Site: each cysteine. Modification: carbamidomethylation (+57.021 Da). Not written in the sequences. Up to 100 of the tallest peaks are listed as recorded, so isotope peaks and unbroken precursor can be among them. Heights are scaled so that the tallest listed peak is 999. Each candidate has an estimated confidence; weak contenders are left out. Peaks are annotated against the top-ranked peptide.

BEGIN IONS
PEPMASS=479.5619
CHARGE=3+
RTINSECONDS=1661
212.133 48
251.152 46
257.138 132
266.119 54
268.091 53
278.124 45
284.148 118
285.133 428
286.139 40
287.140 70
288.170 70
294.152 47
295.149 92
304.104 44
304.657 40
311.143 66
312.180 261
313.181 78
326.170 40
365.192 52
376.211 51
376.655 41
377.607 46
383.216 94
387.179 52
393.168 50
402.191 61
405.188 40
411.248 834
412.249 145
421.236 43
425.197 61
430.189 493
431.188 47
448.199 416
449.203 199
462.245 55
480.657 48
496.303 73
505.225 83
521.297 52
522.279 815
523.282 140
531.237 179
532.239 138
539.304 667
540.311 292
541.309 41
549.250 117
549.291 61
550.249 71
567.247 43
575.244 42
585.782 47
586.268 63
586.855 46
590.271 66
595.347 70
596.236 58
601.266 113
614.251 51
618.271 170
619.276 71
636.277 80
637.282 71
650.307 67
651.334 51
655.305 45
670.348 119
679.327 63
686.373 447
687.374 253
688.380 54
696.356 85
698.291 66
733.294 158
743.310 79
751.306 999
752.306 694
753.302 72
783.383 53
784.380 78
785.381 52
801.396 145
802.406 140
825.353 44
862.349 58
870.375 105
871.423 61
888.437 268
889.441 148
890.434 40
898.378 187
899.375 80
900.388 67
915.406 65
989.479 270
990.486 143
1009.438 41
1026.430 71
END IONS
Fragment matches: y2 +HR (312.180) | y3 +V (411.248) | y4 +Q (539.304) | y5 +F (686.373) | y6 +D (801.396) | y7 +S (888.437) | y8 +T (989.479) | y10²⁺ +FY (650.307) | b2 +HF (285.133) | b3 +Y (448.199) | b4 +T (549.250) | b5 +S (636.277) | b6 +D (751.306) | b7 +F (898.378) | b8 +Q (1026.430) | y2-NH3 (295.149) | y4-H2O (521.297) | y4-NH3 (522.279) | y6-H2O (783.383) | y6-NH3 (784.380) | y7-NH3 (871.423) | b3-H2O (430.189) | b4-H2O (531.237) | b4-H2O²⁺ (266.119) | b5-H2O (618.271) | b6-H2O (733.294) | a2 (257.138) | a7 (870.375) | internal-QVH (365.192) | y2+i (313.181) | y3+i (412.249) | b3-H2O+i (431.188) | b3+i (449.203) | y4-NH3+i (523.282) | y4+i (540.311) | b4+i (550.249) | b5-H2O+i (619.276) | y5+i (687.374) | y5+2i (688.380) | b6+i (752.306) | b6+2i (753.302) | y6-NH3+i (785.381) | y6+i (802.406) | y7+i (889.441) | b7+i (899.375) | y8+i (990.486)
Ranked matches:
#1 HFYTSDFQVHR | 0.99
Modified residues: none | Elemental formula: C66H89N19O18 | Calculated monoisotopic mass: 1435.6633 Da | Precursor neutral mass: 1435.664 Da | Order not fixed by the main ion series: H10-R11

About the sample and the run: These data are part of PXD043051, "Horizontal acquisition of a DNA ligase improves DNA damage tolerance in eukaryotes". Species: Adineta vaga. Recorded for this sample: material: whole animal soluble protein extract. Proteolytic enzyme: trypsin. The spectra were recorded on timsTOF Pro.